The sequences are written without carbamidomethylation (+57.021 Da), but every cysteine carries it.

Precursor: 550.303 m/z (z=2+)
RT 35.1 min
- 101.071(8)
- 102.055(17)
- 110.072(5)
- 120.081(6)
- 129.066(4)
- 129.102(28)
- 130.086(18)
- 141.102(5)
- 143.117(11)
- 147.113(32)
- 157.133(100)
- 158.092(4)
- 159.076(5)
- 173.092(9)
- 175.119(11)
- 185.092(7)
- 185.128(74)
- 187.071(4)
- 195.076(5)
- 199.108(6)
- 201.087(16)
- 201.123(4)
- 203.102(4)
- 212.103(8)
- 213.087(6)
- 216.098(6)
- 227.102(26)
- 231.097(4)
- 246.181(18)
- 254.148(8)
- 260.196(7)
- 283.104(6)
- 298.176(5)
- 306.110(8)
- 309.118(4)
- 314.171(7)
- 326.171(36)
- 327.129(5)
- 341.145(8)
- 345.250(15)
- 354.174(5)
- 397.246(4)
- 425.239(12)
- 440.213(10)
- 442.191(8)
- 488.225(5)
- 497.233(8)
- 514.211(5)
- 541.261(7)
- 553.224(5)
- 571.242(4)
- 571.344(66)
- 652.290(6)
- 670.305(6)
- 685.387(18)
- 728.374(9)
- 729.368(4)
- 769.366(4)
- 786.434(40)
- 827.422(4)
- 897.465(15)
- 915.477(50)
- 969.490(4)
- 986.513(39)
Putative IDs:
1) LAETNPEVVK (0.99)
Modified residues: none
Chemical formula: C48H82N12O17
Monoisotopic mass: 1098.5921 Da
Explained intensity: 78%
Cleavages seen: 8 of 9
From protein: Uncharacterized protein (D9Q98_003116, A0A9D4TS48)
Species: Chlorella vulgaris
Order taken from the database: P6-E7
Labelled peaks:
- 101.071(8) ?
- 102.055(17) imm E
- 110.072(5) ?
- 120.081(6) ?
- 129.066(4) ?
- 129.102(28) y1-18
- 130.086(18) y1-17
- 141.102(5) ?
- 143.117(11) ?
- 147.113(32) y1
- 157.133(100) a2
- 158.092(4) ?
- 159.076(5) ?
- 173.092(9) AE-28 internal
- 175.119(11) ?
- 185.092(7) ?
- 185.128(74) b2
- 187.071(4) ?
- 195.076(5) ?
- 199.108(6) PE-28 internal
- 201.087(16) AE internal
- 201.123(4) ?
- 203.102(4) ET-28 internal
- 212.103(8) NP internal
- 213.087(6) ET-18 internal
- 216.098(6) TN internal
- 227.102(26) PE internal
- 231.097(4) ET internal
- 246.181(18) y2
- 254.148(8) ?
- 260.196(7) ?
- 283.104(6) ?
- 298.176(5) ?
- 306.110(8) ?
- 309.118(4) ?
- 314.171(7) b3
- 326.171(36) PEV internal
- 327.129(5) ?
- 341.145(8) NPE internal
- 345.250(15) y3
- 354.174(5) ?
- 397.246(4) ?
- 425.239(12) PEVV internal
- 440.213(10) NPEV internal
- 442.191(8) ETNP internal
- 488.225(5) ?
- 497.233(8) ?
- 514.211(5) ?
- 541.261(7) ?
- 553.224(5) ?
- 571.242(4) ?
- 571.344(66) y5
- 652.290(6) ?
- 670.305(6) ?
- 685.387(18) y6
- 728.374(9) ?
- 729.368(4) ?
- 769.366(4) ?
- 786.434(40) y7
- 827.422(4) ?
- 897.465(15) y8-18
- 915.477(50) y8
- 969.490(4) y9-17
- 986.513(39) y9

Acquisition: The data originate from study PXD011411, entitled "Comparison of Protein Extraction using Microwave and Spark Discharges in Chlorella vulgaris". Sample origin: Chlorella vulgaris. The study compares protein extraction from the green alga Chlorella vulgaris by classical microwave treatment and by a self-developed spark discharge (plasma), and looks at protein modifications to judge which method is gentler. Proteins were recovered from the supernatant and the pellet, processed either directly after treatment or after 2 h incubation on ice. Sample conditions: material: whole cells; treatment: spark discharge; extract: pellet; time: directly processed. The sample was digested using trypsin. These are HCD spectra acquired on Q Exactive.